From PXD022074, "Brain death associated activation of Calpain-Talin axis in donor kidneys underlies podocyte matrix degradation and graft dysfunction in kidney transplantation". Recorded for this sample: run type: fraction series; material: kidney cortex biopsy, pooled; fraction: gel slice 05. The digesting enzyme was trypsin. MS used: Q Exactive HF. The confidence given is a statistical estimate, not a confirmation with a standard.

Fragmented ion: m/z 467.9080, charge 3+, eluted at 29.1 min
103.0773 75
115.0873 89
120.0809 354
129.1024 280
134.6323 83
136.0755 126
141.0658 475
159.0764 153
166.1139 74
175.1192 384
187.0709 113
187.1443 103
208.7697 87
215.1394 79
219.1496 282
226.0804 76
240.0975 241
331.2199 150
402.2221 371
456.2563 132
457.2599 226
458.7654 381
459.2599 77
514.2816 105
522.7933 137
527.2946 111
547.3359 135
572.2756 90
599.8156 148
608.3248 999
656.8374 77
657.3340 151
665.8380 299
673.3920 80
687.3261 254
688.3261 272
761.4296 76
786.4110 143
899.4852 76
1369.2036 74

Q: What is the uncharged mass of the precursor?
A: By the relation M = (m/z − 1.00728) × 3, M is 1400.702 Da.

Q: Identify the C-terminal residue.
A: Arginine, written R.

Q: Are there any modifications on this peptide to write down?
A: Negative.

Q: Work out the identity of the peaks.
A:
159.0764,a2
166.1139,y2^2+
175.1192,y1
187.0709,b2
187.1443,LT-28 internal
215.1394,LT internal
226.0804,b3-18
331.2199,y2
402.2221,y6^2+
458.7654,y7^2+
514.2816,y8-17^2+
522.7933,y8^2+
572.2756,y4-17
599.8156,y10-17^2+
608.3248,y10^2+
656.8374,y11-18^2+
665.8380,y11^2+
786.4110,y6-17

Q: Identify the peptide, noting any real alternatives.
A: ADGNQLTLEERR
Match confidence: near certain
Lower-ranked matches: none found

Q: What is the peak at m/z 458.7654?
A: The ion at m/z 458.7654 is y7^2+, corresponding to the last 7 residues (LTLEERR), charge 2+.

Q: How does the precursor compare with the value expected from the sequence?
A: Expected m/z 467.9075; deviation +1.0 ppm.

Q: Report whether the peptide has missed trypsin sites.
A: Uncut after R11; total 1.